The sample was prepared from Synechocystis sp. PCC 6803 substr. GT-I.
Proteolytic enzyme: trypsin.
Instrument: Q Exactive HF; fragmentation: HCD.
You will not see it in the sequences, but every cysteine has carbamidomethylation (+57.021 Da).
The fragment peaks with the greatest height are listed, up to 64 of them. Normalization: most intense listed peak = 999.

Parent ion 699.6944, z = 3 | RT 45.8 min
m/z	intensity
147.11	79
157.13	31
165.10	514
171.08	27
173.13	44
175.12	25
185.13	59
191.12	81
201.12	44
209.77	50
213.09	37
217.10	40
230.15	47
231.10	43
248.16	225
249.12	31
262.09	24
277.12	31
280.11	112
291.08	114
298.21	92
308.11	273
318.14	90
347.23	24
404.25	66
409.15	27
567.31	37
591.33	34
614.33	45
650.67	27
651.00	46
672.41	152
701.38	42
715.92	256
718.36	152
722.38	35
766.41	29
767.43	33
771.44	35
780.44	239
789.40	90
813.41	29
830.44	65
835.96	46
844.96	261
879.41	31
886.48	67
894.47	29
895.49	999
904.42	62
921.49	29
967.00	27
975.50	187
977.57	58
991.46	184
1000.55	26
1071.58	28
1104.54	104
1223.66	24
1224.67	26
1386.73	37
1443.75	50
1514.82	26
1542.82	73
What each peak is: y(1) (147.11) | y(2) (248.16) | y(3) (347.23) | y(4) (404.25) | y(5) (567.31) | y(7) (767.43) | y(9) (977.57) | y(12)^2 (672.41) | y(13)^2 (715.92) | y(14)^2 (780.44) | y(15)^2 (844.96) | y(16)^2 (895.49) | y(17)^2 (975.50) | y(17)^3 (650.67) | b(2) (308.11) | b(3) (409.15) | y(2)-H2O (230.15) | y(14)-H2O^2 (771.44) | y(15)-H2O^2 (835.96) | y(16)-H2O^2 (886.48) | a(2) (280.11) | internal IS-CO (173.13) | internal IS (201.12) | internal TE-H2O (213.09) | internal TE (231.10) | internal CT (262.09) | y(17)^3 M+1 (651.00)
ID: FCTEESPLRPISLYGVTK
Confidence: confident, 99%
Mods: only the fixed ones
From protein: HrEpiB (sll0576, P74729)
Precursor neutral mass: 2096.061 Da
Order taken from the database: P7-R9, P10-I11, S12-L13